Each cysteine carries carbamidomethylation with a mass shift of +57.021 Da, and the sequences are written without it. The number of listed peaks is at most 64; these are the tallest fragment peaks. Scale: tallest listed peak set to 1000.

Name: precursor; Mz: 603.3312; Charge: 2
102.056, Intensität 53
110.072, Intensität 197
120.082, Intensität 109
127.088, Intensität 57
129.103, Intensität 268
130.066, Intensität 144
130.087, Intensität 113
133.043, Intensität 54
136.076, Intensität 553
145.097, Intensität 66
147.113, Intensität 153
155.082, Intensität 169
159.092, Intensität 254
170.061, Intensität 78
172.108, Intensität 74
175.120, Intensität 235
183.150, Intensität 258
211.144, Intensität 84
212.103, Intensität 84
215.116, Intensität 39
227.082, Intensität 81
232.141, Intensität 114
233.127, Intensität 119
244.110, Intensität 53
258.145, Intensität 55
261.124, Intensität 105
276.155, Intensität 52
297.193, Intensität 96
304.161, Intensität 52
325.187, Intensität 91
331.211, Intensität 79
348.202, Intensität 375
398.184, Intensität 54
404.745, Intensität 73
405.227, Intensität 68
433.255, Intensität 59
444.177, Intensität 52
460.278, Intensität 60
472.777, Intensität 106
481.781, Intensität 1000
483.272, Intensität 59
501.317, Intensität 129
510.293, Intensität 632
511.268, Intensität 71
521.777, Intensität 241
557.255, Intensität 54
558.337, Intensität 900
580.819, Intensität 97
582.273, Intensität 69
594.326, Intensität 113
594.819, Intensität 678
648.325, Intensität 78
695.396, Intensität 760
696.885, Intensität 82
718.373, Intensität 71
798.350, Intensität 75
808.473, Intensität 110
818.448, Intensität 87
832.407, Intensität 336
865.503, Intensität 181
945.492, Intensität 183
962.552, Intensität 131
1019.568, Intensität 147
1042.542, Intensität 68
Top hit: WGPGLHGGIVGR
Chance of being right: 0.99
Competing matches: none found
Modified residues: none; Elemental formula: C55H84N18O13; Calculated mass: 1204.6465 Da; Bond coverage: 10 of 11; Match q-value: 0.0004; Taxon: Homo sapiens; Observed mass: 1204.648 Da; Cleavage: one end was not made by the enzyme; Order not shown by the fragments: G8-I9
Ions assigned:
| m/z | ion |
|---|---|
| 110.07 | imm H |
| 127.09 | int. GP-CO |
| 155.08 | int. GP |
| 159.09 | imm W |
| 175.12 | y1+ |
| 212.10 | int. GPG |
| 215.12 | y2-NH3+ |
| 232.14 | y2+ |
| 244.11 | b2+ |
| 325.19 | int. GPGL |
| 331.21 | y3+ |
| 348.20 | y7++ |
| 398.18 | b4+ |
| 404.75 | y8++ |
| 405.23 | int. PGLH |
| 433.26 | y9++ |
| 481.78 | y10++ |
| 483.27 | a5+ |
| 501.32 | y5+ |
| 510.29 | y11++ |
| 511.27 | b5+ |
| 558.34 | y6+ |
| 594.33 | parent-H2O++ |
| 594.82 | parent-NH3++ |
| 648.33 | b6+ |
| 695.40 | y7+ |
| 808.47 | y8+ |
| 865.50 | y9+ |
| 962.55 | y10+ |
| 1019.57 | y11+ |

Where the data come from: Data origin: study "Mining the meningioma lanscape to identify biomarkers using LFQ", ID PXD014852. Sample from Homo sapiens. Conditions of this sample: material: brain tumor tissue; clinical group: meningioma. Digestion: trypsin. Fragmentation by HCD; spectra measured on Q Exactive.